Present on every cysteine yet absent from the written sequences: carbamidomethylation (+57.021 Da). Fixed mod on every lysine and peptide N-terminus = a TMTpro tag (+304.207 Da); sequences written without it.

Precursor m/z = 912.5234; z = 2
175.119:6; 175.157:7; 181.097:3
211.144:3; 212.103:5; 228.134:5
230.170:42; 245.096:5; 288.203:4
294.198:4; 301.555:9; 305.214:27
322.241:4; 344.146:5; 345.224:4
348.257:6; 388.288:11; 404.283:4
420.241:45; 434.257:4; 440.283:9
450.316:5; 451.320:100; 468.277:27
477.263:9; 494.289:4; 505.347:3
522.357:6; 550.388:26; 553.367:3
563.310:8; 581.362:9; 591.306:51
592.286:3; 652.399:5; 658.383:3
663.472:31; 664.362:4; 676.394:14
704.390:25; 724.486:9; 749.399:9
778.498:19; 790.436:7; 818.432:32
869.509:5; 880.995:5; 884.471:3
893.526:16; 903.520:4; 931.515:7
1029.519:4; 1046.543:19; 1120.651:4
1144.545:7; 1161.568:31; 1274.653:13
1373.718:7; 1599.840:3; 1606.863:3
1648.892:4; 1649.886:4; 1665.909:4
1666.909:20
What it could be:
1. DGNINIDDLVK: 99%
Modified residues: only the fixed ones
Molecular formula: C67[13C]14H136N16[15N]4O26
Monoisotopic mass: 1823.0286 Da
Error: +2.0 ppm
Matched intensity: 66%
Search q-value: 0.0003
Protein: Mitochondrial proton/calcium exchanger protein (Letm1, Q5XIN6)
Residues: 680-690
Order not shown by the fragments: none
Peak identities: 228.134 NI internal, 305.214 whole tag, 344.146 IDD internal, 420.241 b1, 451.320 y1, 477.263 b2, 550.388 y2, 563.310 a3, 591.306 b3, 663.472 y3, 676.394 a4, 704.390 b4, 778.498 y4, 790.436 a5, 818.432 b5, 893.526 y5, 903.520 precursor-H2O^2+, 931.515 b6, 1029.519 b7-NH3, 1046.543 b7, 1120.651 y7, 1144.545 b8-NH3, 1161.568 b8, 1274.653 b9, 1373.718 b10

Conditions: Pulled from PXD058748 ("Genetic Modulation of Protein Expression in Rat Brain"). The specimen is from Rattus norvegicus. Conditions of this sample: material: whole brain. The protein sample was treated with trypsin for digestion. Acquisition: HCD on Orbitrap Fusion.